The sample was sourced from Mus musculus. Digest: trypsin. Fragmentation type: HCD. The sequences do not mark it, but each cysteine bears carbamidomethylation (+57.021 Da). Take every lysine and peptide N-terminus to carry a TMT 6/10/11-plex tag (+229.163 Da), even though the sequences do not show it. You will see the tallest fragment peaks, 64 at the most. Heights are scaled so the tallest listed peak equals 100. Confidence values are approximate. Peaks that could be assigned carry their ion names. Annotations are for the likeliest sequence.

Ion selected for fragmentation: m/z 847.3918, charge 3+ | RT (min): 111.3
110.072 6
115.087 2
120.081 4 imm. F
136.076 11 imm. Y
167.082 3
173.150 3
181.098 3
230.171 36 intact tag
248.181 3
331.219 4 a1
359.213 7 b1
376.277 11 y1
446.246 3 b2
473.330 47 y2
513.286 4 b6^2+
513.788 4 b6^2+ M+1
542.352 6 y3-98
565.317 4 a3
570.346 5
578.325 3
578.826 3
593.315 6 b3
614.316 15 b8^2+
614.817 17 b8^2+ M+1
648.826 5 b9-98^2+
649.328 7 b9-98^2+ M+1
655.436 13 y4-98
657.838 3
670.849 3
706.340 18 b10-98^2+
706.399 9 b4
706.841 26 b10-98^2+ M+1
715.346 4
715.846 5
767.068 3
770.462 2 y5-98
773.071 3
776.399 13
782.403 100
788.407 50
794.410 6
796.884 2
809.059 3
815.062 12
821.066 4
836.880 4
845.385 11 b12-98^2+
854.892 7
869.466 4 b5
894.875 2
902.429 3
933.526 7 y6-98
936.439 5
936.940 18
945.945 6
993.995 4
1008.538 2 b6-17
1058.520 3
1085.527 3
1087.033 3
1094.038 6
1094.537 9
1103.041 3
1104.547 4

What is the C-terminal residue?
Lysine [K].

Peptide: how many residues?
16 residues long.

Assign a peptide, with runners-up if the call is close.
ESFLYRSDS[+79.9663]DYDLS[+79.9663]PK
Probability correct: 0.95
Alternative assignments: nothing close

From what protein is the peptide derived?
3',5'-cyclic-AMP phosphodiesterase 4D (Pde4d, Q01063), residues 128 to 143; the same sequence is also encoded elsewhere (other genes: 1).

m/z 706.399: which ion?
m/z 706.399 is b4: the first 4 residues (ESFL), charge 1+.